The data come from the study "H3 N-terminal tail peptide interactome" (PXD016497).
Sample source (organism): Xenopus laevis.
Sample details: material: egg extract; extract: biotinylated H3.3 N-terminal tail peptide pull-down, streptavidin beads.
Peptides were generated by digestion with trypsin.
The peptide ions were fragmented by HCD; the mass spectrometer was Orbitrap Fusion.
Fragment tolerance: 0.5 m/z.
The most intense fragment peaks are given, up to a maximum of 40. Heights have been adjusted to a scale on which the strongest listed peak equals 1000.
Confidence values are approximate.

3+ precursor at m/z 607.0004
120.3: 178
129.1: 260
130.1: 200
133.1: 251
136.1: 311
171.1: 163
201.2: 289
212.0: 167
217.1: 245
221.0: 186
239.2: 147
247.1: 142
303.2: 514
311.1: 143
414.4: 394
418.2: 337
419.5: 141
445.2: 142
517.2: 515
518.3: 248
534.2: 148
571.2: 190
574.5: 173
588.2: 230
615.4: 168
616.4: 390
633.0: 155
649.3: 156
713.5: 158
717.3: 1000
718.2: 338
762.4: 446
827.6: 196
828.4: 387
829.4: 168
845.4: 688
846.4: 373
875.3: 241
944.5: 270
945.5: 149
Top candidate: LGFSEVELVQTVVDGVK
How sure: 0.99
Competing matches: none
Share of listed intensity explained: 56%
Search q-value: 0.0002
Assigned peaks:
120.3: 178 [imm F]
129.1: 260 [y1-H2O]
130.1: 200 [?]
133.1: 251 [?]
136.1: 311 [?]
171.1: 163 [b2]
201.2: 289 [?]
212.0: 167 [?]
217.1: 245 [?]
221.0: 186 [?]
239.2: 147 [?]
247.1: 142 [?]
303.2: 514 [y3]
311.1: 143 [?]
414.4: 394 [?]
418.2: 337 [y4]
419.5: 141 [?]
445.2: 142 [?]
517.2: 515 [y5]
518.3: 248 [?]
534.2: 148 [b5]
571.2: 190 [?]
574.5: 173 [?]
588.2: 230 [?]
615.4: 168 [b6-H2O]
616.4: 390 [y6]
633.0: 155 [?]
649.3: 156 [?]
713.5: 158 [?]
717.3: 1000 [y7]
718.2: 338 [y7 isotope]
762.4: 446 [b7]
827.6: 196 [?]
828.4: 387 [?]
829.4: 168 [?]
845.4: 688 [y8]
846.4: 373 [y8 isotope]
875.3: 241 [b8]
944.5: 270 [y9]
945.5: 149 [y9 isotope]